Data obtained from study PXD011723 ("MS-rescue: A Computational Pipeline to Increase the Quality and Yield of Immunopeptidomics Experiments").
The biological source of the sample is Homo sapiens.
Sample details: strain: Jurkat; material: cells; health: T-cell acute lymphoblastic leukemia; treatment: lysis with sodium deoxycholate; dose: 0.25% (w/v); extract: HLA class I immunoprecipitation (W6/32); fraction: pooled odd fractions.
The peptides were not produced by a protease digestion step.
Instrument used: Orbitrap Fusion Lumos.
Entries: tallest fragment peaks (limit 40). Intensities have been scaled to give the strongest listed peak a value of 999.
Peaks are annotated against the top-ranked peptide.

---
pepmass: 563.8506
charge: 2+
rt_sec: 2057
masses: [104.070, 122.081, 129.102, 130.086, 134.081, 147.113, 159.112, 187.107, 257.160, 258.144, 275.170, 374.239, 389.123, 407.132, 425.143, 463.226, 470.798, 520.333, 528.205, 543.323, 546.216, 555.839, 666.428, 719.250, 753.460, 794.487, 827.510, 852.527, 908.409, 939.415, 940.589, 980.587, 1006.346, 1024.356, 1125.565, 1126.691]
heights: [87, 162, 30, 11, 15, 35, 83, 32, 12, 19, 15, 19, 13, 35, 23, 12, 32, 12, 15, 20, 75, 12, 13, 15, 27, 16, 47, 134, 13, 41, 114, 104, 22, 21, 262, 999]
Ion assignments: 147.113 y(1) +K, 275.170 y(2) +Q, 374.239 y(3) +V, 827.510 y(7), 940.589 y(8) +I, 470.798 y(8)(2+), 520.333 y(9)(2+) +V, 187.107 b(2) +SV, 543.323 b(5) +ISR, 753.460 b(7) +PI, 852.527 b(8) +V, 980.587 b(9) +Q, 129.102 y(1)-18, 130.086 y(1)-17, 257.160 y(2)-18, 258.144 y(2)-17, 159.112 a(2), 1126.691 prec
Candidates:
1) SVISRPIVQK (99%)
Elemental formula: C50H91N15O14; Calculated mass: 1125.6870 Da; Precursor error: -0.3 ppm; Intensity explained: 67%; Bonds covered: 7 of 9; Protein: Uncharacterized protein KIAA1958 (KIAA1958, Q8N8K9); Protein positions: 274-283; Species: Homo sapiens; Residues the ladder does not order: S4-R5, P6-I7